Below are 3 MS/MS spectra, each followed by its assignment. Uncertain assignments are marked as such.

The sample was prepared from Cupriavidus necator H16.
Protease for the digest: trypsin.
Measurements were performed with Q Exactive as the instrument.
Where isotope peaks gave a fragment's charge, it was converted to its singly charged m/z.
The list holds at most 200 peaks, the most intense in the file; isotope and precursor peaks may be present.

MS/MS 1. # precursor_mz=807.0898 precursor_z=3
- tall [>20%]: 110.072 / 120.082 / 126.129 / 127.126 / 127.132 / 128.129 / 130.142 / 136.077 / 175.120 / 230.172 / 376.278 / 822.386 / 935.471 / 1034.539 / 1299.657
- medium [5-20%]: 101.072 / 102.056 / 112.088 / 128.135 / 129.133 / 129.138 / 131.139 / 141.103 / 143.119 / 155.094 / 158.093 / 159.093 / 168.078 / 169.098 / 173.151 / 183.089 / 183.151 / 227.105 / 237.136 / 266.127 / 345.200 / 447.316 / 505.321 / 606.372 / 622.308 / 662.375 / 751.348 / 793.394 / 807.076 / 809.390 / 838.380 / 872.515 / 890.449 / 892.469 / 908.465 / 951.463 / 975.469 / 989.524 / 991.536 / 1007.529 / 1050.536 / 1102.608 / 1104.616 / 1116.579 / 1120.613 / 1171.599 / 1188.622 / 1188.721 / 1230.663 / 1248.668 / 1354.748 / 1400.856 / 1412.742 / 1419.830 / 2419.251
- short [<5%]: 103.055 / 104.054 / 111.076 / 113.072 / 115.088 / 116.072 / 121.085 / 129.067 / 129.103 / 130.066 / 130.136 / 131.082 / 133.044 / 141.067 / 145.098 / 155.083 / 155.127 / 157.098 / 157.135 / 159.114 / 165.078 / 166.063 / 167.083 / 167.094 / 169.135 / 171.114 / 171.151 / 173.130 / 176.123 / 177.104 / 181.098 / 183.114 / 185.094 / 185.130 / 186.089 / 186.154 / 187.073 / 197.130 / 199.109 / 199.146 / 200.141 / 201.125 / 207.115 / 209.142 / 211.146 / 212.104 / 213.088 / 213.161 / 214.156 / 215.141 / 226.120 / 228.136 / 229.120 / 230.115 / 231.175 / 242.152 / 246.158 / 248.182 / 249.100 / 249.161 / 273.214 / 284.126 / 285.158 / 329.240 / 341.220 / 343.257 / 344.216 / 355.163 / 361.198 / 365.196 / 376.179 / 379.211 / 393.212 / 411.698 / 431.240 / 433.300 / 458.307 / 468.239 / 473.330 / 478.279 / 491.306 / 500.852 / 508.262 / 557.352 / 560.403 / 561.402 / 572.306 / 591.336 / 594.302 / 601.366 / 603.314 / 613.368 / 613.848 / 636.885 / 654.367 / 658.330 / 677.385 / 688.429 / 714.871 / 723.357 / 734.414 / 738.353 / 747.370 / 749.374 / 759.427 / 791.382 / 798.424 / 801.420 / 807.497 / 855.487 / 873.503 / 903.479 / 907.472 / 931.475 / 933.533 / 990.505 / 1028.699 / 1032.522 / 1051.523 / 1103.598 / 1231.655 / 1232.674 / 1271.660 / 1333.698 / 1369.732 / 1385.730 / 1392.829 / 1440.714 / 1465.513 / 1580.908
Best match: no peptide assigned

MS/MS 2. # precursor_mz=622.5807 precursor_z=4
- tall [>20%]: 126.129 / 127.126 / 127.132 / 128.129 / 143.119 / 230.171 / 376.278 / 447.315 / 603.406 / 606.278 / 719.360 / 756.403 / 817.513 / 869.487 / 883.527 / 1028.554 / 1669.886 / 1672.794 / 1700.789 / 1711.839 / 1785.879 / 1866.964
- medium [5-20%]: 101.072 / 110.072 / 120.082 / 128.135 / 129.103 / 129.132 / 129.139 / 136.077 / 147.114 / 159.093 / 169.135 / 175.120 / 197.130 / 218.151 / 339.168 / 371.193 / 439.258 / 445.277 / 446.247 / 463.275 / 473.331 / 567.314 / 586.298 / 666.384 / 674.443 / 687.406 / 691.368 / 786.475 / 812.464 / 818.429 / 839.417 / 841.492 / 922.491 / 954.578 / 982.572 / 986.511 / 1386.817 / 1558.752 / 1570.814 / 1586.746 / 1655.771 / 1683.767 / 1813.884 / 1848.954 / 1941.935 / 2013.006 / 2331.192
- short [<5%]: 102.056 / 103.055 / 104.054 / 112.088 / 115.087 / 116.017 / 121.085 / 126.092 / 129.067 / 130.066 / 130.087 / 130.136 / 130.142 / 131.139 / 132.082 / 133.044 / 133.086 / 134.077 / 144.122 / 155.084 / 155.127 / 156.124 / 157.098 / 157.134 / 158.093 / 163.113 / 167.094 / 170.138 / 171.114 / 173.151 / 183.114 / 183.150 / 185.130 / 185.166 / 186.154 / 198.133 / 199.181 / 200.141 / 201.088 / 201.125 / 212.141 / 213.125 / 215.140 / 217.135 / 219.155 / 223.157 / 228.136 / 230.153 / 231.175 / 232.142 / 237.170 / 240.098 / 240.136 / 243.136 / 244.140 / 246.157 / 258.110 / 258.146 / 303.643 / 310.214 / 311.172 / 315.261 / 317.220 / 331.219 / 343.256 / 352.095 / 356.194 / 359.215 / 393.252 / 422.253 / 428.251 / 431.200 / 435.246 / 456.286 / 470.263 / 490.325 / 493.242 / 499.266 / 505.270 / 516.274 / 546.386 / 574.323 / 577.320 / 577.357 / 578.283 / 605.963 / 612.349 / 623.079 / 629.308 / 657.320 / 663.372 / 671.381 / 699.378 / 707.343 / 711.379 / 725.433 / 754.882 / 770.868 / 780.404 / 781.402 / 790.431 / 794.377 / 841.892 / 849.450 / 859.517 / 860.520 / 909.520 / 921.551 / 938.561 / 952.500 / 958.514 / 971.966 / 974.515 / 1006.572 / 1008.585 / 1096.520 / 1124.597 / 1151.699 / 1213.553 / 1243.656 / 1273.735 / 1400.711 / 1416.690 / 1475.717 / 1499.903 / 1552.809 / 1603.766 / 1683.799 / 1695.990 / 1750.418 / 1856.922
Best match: [TMT6plex]-TDC[Carbamidomethyl]LVVGLFEGQNLAGVAK[TMT6plex] plus a calcium ion in place of two protons (+37.947 Da), site not determined
Certainty: 90%
Assignments: immonium Q = 101.072; immonium F = 120.082; immonium F 13C = 121.085; reporter = 126.129; reporter = 127.126; reporter = 127.132; reporter = 128.129; reporter = 128.135; reporter = 129.132; reporter = 129.139; reporter = 130.136; reporter = 130.142; reporter = 131.139; immonium C(cam) = 133.044; int. AGV = 228.136; intact tag = 230.171; intact tag 13C = 231.175; b1 = 331.219; int. QNL = 356.194; y1 = 376.278; b2 = 446.247; y2 = 447.315; y3 = 546.386; a3 = 578.283; y4 = 603.406; b3 = 606.278; y5 = 674.443; a4 = 691.368; b4 = 719.360; b5 = 818.429; b7 = 974.515; y11 = 1400.711; y13-H2O = 1552.809; a12 = 1558.752; y13 = 1570.814; b12 = 1586.746; y14 = 1669.886; a13 = 1672.794; b13-NH3 = 1683.767; b13 = 1700.789; a14 = 1785.879; b14 = 1813.884; b16 = 1941.935

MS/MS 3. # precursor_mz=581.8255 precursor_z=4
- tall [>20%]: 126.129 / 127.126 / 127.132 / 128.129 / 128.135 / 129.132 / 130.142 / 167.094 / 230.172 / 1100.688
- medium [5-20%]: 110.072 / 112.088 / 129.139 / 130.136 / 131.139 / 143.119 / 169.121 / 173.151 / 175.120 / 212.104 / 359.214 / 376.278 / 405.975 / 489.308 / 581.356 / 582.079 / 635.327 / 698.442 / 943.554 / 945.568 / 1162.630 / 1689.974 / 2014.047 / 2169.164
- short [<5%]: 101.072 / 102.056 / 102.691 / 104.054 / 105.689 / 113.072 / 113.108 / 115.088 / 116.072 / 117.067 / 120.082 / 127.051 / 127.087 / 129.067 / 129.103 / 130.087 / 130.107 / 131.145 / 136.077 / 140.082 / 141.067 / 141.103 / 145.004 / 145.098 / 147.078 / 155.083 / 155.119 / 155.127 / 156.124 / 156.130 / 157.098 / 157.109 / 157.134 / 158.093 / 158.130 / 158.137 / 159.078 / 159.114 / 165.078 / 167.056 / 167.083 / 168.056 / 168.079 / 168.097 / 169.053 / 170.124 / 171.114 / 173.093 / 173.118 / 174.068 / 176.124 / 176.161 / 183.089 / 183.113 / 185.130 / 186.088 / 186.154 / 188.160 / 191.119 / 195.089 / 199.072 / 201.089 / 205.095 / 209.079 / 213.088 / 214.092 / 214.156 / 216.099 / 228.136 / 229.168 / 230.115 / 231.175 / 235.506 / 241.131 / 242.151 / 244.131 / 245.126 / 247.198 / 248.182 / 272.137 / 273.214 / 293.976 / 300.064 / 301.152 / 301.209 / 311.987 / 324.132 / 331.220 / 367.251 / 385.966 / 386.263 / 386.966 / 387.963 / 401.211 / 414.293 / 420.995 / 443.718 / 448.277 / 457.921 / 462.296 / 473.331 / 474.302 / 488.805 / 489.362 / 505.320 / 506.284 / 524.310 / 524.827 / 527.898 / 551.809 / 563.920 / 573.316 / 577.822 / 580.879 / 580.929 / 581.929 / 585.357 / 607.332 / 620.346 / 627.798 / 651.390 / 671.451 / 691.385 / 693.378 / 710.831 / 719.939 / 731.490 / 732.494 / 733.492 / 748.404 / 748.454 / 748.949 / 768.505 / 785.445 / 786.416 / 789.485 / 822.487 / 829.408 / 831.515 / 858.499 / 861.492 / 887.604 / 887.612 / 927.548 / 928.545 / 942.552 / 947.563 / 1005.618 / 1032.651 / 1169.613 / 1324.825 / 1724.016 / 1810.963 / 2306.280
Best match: [TMT6plex]-EFEH[Carbamidomethyl]GNSGHRPGK[TMT6plex]K[TMT6plex]
Certainty: 40%
Assignments: immonium E = 102.056; immonium H = 110.072; immonium R-NH3 = 112.088; immonium F = 120.082; reporter = 126.129; reporter = 127.126; reporter = 127.132; reporter = 128.129; reporter = 128.135; reporter = 129.132; reporter = 129.139; reporter = 130.136; reporter = 130.142; reporter = 131.139; reporter = 131.145; intact tag = 230.172; intact tag 13C = 231.175; a1 = 331.220; b1 = 359.214; y1 = 376.278; b5++ = 443.718; b2 = 506.284; a3 = 607.332; b3 = 635.327; b10-NH3++ = 710.831; y9++ = 719.939; y10++ = 748.454; b4 = 829.408; y4 = 887.604; y8 = 1324.825; y11 = 1689.974